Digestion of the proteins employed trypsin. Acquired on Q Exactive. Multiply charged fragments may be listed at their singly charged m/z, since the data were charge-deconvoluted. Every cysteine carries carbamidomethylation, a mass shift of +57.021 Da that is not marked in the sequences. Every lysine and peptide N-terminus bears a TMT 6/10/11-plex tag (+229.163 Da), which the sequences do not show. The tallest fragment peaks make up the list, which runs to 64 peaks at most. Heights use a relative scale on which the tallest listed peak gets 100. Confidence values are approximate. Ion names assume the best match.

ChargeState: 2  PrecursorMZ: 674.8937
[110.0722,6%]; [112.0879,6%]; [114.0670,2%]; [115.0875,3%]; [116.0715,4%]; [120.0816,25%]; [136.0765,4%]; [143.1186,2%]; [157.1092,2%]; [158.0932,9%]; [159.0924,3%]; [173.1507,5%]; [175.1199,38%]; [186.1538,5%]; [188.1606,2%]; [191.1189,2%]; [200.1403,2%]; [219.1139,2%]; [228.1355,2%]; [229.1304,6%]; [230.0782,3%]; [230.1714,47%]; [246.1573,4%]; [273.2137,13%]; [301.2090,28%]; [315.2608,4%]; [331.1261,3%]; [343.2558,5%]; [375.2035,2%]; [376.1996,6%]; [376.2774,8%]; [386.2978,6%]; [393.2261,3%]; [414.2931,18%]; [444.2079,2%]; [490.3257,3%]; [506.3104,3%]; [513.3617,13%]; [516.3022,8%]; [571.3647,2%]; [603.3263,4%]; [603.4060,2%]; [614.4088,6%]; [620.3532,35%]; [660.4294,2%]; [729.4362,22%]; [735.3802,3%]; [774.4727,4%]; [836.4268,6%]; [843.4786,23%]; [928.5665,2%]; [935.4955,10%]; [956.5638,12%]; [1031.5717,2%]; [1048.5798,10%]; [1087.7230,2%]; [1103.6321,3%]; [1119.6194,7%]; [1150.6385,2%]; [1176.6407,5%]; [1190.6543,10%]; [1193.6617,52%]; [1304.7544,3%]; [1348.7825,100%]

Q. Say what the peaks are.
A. 175.1199 (y1), 246.1573 (y2), 393.2261 (y3), 506.3104 (y4), 620.3532 (y5), 735.3802 (y6), 836.4268 (y7), 935.4955 (y8), 1048.5798 (y9), 301.2090 (b1), 414.2931 (b2), 513.3617 (b3), 614.4088 (b4), 729.4362 (b5), 843.4786 (b6), 956.5638 (b7), 1103.6321 (b8), 157.1092 (y1-H2O), 158.0932 (y1-NH3), 229.1304 (y2-NH3), 376.1996 (y3-NH3), 603.3263 (y5-NH3), 273.2137 (a1), 386.2978 (a2), 928.5665 (a7), 1348.7825 (prec), 191.1189 (FA-CO internal), 200.1403 (NL-CO internal), 219.1139 (FA internal), 228.1355 (NL internal), 230.0782 (DN internal), 331.1261 (TDN internal), 375.2035 (NLF internal), 444.2079 (TDNL internal), 112.0879 (imm. R-NH3), 120.0816 (imm. F), 230.1714 (intact tag)

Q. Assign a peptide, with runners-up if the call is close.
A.
- AIVTDNLFAR, 99%

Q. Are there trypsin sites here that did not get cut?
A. None present.